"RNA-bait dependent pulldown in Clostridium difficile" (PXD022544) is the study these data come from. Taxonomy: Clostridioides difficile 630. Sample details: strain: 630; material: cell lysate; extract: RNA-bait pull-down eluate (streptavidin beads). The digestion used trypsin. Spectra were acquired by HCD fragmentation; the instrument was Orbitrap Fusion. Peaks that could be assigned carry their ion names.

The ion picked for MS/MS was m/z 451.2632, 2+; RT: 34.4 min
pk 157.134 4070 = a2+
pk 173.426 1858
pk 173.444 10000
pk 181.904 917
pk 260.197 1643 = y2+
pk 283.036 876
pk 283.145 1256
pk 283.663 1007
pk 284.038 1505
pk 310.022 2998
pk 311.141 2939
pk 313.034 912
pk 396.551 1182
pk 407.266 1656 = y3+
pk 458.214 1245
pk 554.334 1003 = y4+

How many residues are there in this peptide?
7 residues.

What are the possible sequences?
ALYFFIK (95%)

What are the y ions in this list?
y2, y3 and y4.